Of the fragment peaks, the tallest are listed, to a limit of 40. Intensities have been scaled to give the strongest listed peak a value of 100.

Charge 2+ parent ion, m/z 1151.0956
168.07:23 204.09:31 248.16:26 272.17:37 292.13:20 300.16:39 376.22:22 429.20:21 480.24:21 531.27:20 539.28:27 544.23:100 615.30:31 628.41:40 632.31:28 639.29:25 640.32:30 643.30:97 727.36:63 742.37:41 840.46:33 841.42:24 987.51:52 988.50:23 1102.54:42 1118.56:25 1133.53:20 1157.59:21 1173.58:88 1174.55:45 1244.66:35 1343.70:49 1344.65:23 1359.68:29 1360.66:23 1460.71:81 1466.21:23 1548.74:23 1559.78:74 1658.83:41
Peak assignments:
y2	272.17
y4	531.27
y5	632.31
y8	987.51
y11	1244.66
y12	1359.68
y13	1460.71
y14	1559.78
b2	300.16
b3	429.20
b4	544.23
b5	643.30
b6	742.37
b7	841.42
y5-NH3	615.30
y7-H2O	840.46
Peptide: (cam)-IEEDVVVTDSGIELLTC(cam)VPR
Conf.: 70%
Runners-up: another sequence or form (confidence 30%)
Neutral mass: 2300.177 Da

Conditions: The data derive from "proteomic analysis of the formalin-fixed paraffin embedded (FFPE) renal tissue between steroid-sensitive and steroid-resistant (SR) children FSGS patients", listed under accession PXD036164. Organism(s): Homo sapiens. Cleavage enzyme: trypsin. Instrument and fragmentation method: Q Exactive HF, HCD.